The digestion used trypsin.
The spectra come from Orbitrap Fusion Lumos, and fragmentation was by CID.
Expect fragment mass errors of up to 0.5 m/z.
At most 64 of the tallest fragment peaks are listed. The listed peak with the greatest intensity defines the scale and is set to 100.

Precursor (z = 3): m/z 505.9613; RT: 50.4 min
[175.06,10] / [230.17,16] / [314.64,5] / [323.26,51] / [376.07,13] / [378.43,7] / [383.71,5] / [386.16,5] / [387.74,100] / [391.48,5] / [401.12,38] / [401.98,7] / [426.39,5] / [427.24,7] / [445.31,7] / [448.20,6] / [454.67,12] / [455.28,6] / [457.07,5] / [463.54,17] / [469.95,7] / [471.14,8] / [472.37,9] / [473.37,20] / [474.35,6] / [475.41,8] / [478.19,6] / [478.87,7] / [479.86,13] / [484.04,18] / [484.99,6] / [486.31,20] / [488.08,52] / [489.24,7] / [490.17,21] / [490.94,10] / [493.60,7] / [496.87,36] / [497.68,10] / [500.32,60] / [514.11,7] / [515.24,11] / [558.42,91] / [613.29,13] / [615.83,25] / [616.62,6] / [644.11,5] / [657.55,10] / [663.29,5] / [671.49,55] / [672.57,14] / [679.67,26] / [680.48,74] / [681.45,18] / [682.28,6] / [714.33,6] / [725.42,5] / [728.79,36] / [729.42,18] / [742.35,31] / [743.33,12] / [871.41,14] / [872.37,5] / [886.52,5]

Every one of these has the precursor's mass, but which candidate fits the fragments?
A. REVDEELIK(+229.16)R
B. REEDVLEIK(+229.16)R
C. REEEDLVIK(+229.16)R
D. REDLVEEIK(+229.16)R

D, i.e. REDLVEEIK(+229.16)R.

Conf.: near certain, 99%
Identified fragments: 175.06 y1; 323.26 y3^2; 387.74 y4^2; 401.12 b3; 401.98 b3 iso1; 486.31 a4; 500.32 precursor-H2O^3; 514.11 b4; 515.24 y2-NH3; 558.42 y7^2; 613.29 b5; 615.83 y8^2; 671.49 b9^2; 680.48 y9^2; 742.35 b6; 743.33 b6 iso1; 871.41 b7; 872.37 b7 iso1